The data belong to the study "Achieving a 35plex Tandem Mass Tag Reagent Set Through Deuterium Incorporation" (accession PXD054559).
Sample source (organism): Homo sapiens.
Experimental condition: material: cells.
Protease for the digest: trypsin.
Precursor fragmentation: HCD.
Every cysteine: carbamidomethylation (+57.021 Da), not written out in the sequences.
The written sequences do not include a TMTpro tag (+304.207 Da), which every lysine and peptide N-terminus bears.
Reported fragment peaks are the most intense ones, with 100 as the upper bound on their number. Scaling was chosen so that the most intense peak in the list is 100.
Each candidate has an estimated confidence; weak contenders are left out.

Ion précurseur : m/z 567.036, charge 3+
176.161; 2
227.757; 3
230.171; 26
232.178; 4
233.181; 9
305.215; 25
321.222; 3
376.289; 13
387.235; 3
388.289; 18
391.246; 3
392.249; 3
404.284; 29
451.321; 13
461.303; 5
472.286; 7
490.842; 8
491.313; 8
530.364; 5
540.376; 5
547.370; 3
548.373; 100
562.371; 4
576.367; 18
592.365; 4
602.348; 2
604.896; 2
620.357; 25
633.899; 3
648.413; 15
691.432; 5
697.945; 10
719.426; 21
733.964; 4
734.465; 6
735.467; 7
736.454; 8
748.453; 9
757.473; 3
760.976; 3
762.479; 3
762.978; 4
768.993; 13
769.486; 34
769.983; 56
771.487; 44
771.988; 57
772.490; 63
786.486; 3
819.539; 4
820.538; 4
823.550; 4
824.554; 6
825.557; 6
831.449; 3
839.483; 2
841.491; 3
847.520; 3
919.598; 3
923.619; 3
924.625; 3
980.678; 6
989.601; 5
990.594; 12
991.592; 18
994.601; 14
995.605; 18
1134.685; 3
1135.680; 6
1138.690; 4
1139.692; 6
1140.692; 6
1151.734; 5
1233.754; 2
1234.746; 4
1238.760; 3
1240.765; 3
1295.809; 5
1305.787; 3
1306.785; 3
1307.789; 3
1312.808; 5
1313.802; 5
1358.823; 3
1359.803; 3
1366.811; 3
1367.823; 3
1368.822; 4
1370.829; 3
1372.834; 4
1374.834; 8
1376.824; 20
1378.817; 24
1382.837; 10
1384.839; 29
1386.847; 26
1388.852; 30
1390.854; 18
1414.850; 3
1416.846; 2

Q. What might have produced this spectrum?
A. VSEVKPK, probability 99%

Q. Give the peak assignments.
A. y2 = 548.373, b1 = 404.284, intact tag = 305.215, b3 = 620.357, b4 = 719.426, b5^2+ = 576.367, y6^2+ = 648.413, y1 = 451.321, a1 = 376.289, internal SEVK = 748.453, y3^2+ = 490.842, b2 = 491.313, y3 = 980.678, y2-H2O = 530.364, y6 = 1295.809, b5 = 1151.734, y4^2+ = 540.376, a4 = 691.432, a3 = 592.365, b3-H2O = 602.348, y5^2+ = 604.896

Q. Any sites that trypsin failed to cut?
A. There are none.

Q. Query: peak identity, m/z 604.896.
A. m/z: 604.896 | Ion: y5^2+ | Description: the last 5 residues (EVKPK), charge 2+